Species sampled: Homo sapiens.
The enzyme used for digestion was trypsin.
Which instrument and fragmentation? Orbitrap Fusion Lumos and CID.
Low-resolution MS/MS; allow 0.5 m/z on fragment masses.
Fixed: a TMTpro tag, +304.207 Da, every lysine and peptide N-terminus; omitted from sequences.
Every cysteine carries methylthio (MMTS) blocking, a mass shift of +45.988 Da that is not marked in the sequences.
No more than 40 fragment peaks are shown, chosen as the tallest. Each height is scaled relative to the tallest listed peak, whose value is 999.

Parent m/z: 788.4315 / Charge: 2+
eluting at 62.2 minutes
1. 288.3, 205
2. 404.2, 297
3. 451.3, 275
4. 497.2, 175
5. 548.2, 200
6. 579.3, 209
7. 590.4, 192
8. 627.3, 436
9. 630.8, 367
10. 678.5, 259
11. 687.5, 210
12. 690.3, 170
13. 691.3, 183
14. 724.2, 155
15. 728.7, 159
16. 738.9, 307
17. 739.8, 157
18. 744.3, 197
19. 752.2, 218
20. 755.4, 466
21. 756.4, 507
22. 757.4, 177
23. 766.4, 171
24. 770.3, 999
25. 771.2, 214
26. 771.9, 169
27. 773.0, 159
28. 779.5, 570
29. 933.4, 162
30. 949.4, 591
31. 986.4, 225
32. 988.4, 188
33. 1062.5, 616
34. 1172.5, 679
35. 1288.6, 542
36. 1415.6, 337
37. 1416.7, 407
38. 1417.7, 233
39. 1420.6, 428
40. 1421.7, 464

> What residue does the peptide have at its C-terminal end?
Arginine, R.

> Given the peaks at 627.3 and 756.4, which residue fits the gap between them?
For a gap of 129.1, the match is glutamate (E), with residue mass 129.0.

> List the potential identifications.
1) VGETEELPEIR, 99%

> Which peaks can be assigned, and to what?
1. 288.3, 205 y2
2. 404.2, 297 b1
3. 451.3, 275 unassigned
4. 497.2, 175 y4-NH3
5. 548.2, 200 unassigned
6. 579.3, 209 unassigned
7. 590.4, 192 b3
8. 627.3, 436 y5
9. 630.8, 367 unassigned
10. 678.5, 259 unassigned
11. 687.5, 210 unassigned
12. 690.3, 170 unassigned
13. 691.3, 183 b4
14. 724.2, 155 unassigned
15. 728.7, 159 unassigned
16. 738.9, 307 unassigned
17. 739.8, 157 unassigned
18. 744.3, 197 unassigned
19. 752.2, 218 unassigned
20. 755.4, 466 unassigned
21. 756.4, 507 y6
22. 757.4, 177 y6+i
23. 766.4, 171 unassigned
24. 770.3, 999 unassigned
25. 771.2, 214 unassigned
26. 771.9, 169 unassigned
27. 773.0, 159 unassigned
28. 779.5, 570 precursor-H2O(2+)
29. 933.4, 162 unassigned
30. 949.4, 591 b6
31. 986.4, 225 y8
32. 988.4, 188 unassigned
33. 1062.5, 616 b7
34. 1172.5, 679 y10
35. 1288.6, 542 b9
36. 1415.6, 337 unassigned
37. 1416.7, 407 unassigned
38. 1417.7, 233 unassigned
39. 1420.6, 428 unassigned
40. 1421.7, 464 unassigned

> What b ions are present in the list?
b1, b3, b4, b6, b7 and b9.

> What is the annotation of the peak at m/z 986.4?
m/z 986.4 corresponds to y8, i.e. the last 8 residues (TEELPEIR), charge 1+.

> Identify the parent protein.
Bridge-like lipid transfer protein family member 1 (BLTP1, Q2LD37), residues 3638 to 3648.

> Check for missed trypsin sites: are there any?
None were missed.